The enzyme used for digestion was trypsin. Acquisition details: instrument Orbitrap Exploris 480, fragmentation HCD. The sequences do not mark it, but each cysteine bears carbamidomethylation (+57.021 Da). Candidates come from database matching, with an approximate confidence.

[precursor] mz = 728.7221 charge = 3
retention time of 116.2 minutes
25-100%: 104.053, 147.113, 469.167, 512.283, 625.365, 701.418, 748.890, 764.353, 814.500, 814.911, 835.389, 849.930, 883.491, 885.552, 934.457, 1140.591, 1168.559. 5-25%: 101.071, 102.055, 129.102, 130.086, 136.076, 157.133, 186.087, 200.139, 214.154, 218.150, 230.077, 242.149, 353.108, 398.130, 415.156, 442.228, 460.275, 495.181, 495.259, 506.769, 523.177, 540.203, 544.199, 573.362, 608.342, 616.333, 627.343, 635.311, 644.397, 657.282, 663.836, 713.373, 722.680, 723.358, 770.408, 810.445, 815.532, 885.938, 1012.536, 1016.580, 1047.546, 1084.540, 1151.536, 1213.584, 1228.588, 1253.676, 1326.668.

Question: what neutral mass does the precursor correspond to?
The value is 2183.144 Da, the product of (m/z − 1.00728) and 3.

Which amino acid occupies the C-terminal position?
K = lysine.

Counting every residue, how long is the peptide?
Its length is 21 residues.

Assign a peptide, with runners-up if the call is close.
  QINGVIGQNDEMALGAIEAIK (confidence 90%)

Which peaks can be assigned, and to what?
* 101.071 = a1+
* 102.055 = E immonium
* 104.053 = M immonium
* 129.102 = y1-H2O+
* 130.086 = y1-NH3+
* 147.113 = y1+
* 214.154 = a2+
* 242.149 = b2+
* 415.156 = internal GQND
* 460.275 = y4+
* 495.259 = b5-NH3+
* 512.283 = b5+
* 573.362 = y5+
* 608.342 = b6-NH3+
* 625.365 = b6+
* 644.397 = y6+
* 701.418 = y7+
* 810.445 = b8+
* 814.500 = y8+
* 1016.580 = y10+
* 1151.536 = b11-NH3+
* 1168.559 = b11+
Another precursor seems to contribute: IPIYEPGLEQLVAENTSTGR, 3+, precursor 729.71. Ions: b5+ 616.333, y6+ 635.311, y7+ 764.353, b7+ 770.408, y8+ 835.389, b8+ 883.491, y9+ 934.457, b9+ 1012.536, y10+ 1047.546, b10+ 1140.591, b11+ 1253.676